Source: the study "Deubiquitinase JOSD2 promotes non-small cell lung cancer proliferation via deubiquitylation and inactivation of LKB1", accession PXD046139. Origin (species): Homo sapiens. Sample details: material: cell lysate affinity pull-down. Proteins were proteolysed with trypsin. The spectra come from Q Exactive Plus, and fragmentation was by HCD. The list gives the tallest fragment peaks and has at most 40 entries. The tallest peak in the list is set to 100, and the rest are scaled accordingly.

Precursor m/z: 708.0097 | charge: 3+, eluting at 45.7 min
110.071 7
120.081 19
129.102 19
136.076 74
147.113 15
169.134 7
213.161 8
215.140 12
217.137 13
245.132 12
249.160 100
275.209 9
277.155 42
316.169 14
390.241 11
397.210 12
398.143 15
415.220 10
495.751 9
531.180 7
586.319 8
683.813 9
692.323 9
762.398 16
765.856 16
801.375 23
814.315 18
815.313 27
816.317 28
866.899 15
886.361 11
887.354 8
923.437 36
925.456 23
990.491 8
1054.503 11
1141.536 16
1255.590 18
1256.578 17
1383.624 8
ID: YILMAFQNSEYGDDSIKK
Estimated probability: 0.99
Modified residues: none
Elemental formula: C95H144N22O31S
From protein: PAX3- and PAX7-binding protein 1 (PAXBP1, Q9Y5B6)
Location: 807-824
Taxon: Homo sapiens
Measured neutral mass: 2121.007 Da
Labelled peaks:
a2+: 249.160
immonium Y: 136.076
b2+: 277.155
y16++: 923.437
y14++: 801.375
y8+: 925.456
immonium F: 120.081
y1-H2O+: 129.102
y11+: 1255.590
y10+: 1141.536
y13++: 765.856
y7+: 762.398
y1+: 147.113
y15++: 866.899
int(LMA): 316.169
int(LM-CO): 217.137
int(LM): 245.132
b3+: 390.241
y9+: 1054.503
y12-NH3++: 683.813
y12++: 692.323
y2+: 275.209
y12+: 1383.624